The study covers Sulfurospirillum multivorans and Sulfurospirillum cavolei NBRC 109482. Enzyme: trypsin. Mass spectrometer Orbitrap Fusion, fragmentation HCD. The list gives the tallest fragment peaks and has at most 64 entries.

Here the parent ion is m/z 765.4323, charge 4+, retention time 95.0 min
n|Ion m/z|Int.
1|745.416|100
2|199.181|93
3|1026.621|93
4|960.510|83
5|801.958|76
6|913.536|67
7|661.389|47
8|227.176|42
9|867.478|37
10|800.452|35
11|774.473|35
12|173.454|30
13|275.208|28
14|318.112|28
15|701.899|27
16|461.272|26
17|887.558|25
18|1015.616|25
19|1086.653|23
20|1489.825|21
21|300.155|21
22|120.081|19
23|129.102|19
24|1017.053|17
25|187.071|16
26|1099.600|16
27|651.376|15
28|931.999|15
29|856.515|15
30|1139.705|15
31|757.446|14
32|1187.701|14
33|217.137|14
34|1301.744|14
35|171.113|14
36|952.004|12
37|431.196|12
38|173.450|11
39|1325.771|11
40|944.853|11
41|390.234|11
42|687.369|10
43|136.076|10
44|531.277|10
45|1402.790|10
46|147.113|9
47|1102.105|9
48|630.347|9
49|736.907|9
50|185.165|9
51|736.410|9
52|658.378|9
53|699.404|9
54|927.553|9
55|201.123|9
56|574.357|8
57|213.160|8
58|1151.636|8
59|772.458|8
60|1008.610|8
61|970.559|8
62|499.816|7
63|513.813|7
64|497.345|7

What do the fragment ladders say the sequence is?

At charge 4+, a precursor m/z of 765.4323 gives a neutral mass of 3057.700 Da.

The y ions, taken from the C-terminus, build up from water plus a proton (19.018):
y1 147.113: +128.095 = K
y2 275.208: +128.095 = K
y3 390.234: +115.026 = D
y4 461.272: +71.038 = A
y5 574.357: +113.085 = L/I
y6 661.389: +87.032 = S
y7 774.473: +113.084 = L/I
y8 887.558: +113.085 = L/I
y9 1015.616: +128.058 = Q
y10 1086.653: +71.037 = A
y11 1187.701: +101.048 = T
y12 1301.744: +114.043 = N
y13 1402.790: +101.046 = T
y14 1489.825: +87.035 = S
Delta mass, final y ion to intact peptide (MH+): 1568.88 = an unread stretch

Reading the b ions from the N-terminus, with a proton (1.007) as the start:
b2 227.176: +226.169 = maybe L/I + L/I
b? 658.378: +431.202 = an unread stretch
b? 757.446: +99.068 = V
b? 856.515: +99.069 = V
b? 913.536: +57.021 = G
b? 1026.621: +113.085 = L/I
b? 1139.705: +113.084 = L/I
b? 1325.771: +186.066 = a gap that fits W, or A + D, or E + G (order open)

The complement of y 1489.825 lies 244.12 from b 1325.771: a gap that fits F + P, or L/I + M (order open)

Result: {226.169}{431.202}VVGLL{186.066}{244.12}STNTAQLLSLADKK, incomplete where a mass is shown. Any L could be I.

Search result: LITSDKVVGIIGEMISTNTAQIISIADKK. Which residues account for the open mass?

The gap of 226.169 is LI, calculated 226.168.
The gap of 431.202 is TSDK, calculated 431.202.
The gap of 186.066 is GE, calculated 186.064.
The gap of 244.12 is MI, calculated 244.125.
The peptide's calculated mass is 3057.700 Da.

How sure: 0.99
Labelled peaks:
129.102: y1-H2O
147.113: y1
171.113: int GI
187.071: int GE
199.181: a2
201.123: int IS
227.176: b2
275.208: y2
300.155: int IGE
318.112: int GEM
390.234: y3
431.196: int IGEM
461.272: y4
513.813: b10++
574.357: y5
651.376: y12++
658.378: b6
661.389: y6
701.899: y13++
736.410: y14-H2O++
736.907: y14-NH3++
745.416: y14++
757.446: b7
774.473: y7
801.958: y15++
856.515: b8
867.478: y16++
887.558: y8
913.536: b9
931.999: y17++
944.853: y27+++
952.004: y18-NH3++
960.510: y18++
1008.610: b10-H2O
1015.616: y9
1017.053: y19++
1026.621: b10
1086.653: y10
1102.105: y21++
1139.705: b11
1151.636: y22++
1187.701: y11
1301.744: y12
1325.771: b13
1402.790: y13
1489.825: y14